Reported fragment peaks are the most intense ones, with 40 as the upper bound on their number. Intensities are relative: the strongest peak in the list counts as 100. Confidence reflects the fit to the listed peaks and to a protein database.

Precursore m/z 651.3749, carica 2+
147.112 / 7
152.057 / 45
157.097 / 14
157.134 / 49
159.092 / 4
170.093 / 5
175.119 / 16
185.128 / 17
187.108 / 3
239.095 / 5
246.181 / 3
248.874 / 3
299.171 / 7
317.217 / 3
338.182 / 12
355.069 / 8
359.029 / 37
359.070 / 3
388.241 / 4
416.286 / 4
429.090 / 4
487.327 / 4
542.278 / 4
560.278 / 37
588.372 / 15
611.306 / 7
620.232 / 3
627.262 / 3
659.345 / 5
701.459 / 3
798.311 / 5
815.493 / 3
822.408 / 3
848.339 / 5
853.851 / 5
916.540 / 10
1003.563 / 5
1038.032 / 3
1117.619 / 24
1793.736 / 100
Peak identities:
| m/z | ion |
|---|---|
| 147.112 | y1 |
| 246.181 | y2 |
| 317.217 | y3 |
| 416.286 | y4 |
| 487.327 | y5 |
| 588.372 | y6 |
| 701.459 | y7 |
| 815.493 | y8 |
| 916.540 | y9 |
| 1003.563 | y10 |
| 1117.619 | y11 |
| 185.128 | b2 |
| 299.171 | b3 |
| 157.134 | a2 |
Leading candidate: AINSTNLTAVAVK (confidence 99%)
PTMs: none | Theoretical neutral mass: 1300.7351 Da | Precursor error: +0.1 ppm | Intensity explained: 31% | From protein: Proteasome subunit alpha type-6 (pas-1, O17586) | Location: 31-43 | Protein's organism: Caenorhabditis elegans | Measured neutral mass: 1300.735 Da

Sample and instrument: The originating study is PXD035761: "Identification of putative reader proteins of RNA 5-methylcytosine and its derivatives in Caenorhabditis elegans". Sample: Caenorhabditis elegans. Recorded for this sample: material: whole worm lysate, RNA bait pulldown; time: gravid adult; medium: NGM plates with E. coli HB101. Proteolysis was carried out with trypsin. Which instrument? Q Exactive. The software merged each recognised isotope cluster into one peak at charge 1.